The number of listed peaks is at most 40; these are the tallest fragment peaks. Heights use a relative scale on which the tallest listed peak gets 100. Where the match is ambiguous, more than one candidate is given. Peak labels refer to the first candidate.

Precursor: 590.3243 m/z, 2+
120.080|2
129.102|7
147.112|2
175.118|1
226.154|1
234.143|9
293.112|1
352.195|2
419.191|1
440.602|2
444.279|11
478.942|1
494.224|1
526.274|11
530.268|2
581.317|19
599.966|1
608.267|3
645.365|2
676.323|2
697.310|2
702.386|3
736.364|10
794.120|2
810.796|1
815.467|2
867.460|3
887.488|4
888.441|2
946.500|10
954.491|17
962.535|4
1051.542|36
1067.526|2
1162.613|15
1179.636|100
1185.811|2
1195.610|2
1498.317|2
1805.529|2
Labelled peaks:
ion	m/z
y1	147.112
y2	234.143
y4	444.279
y7	867.460
y8	954.491
y9	1051.542
y9^2+	526.274
b2	226.154
b6	736.364
b8	946.500
y1-18	129.102
p-18^2+	581.317
p	1179.636
int(PSFFE)	608.267
imm F	120.080
Leading candidate: KPSFFEPISK [confident]
PTMs: none
Elemental formula: C57H86N12O15
Cleavages seen: 6 of 9
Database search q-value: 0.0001
Protein: Protein TIC 214 (TIC214, P56785)
Position in protein: 903-912
Organism: Arabidopsis thaliana
Observed mass: 1178.634 Da
Order not shown by the fragments: F4-E6, P7-I8

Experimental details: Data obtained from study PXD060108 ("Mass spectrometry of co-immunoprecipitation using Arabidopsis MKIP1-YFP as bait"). Origin (species): Arabidopsis thaliana. The protease used was trypsin. Mass spectrometer: Q Exactive. Multiply charged fragments may be listed at their singly charged m/z, since the data were charge-deconvoluted.